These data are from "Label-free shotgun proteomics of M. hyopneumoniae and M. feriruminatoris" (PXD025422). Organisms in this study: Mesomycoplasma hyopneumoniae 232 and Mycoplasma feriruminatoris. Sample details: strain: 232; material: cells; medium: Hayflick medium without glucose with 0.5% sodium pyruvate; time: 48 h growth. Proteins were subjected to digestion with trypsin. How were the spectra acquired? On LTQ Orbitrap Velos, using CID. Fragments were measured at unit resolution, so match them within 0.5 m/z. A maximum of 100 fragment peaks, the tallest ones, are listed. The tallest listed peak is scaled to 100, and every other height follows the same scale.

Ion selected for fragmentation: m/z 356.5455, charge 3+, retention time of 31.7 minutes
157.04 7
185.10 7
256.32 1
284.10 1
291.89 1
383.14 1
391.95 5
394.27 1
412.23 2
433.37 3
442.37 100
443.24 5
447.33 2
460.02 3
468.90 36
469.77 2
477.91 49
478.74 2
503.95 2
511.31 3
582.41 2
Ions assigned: y3 = 412.23; y4 = 511.31; y5 = 582.41; y7++ = 391.95; y8++ = 442.37; y9++ = 477.91; b2 = 185.10; y8-H2O++ = 433.37; y9-H2O++ = 468.90; a2 = 157.04
Candidates:
#1 LATSLAVQHK 99%
PTMs: none
Elemental formula: C47H82N14O14
Precursor error: +1.1 ppm
Explained intensity: 91%
Backbone bonds with an ion: 6 of 9
From protein: Uncharacterized protein (mhp493, Q600G2)
Residues: 995-1004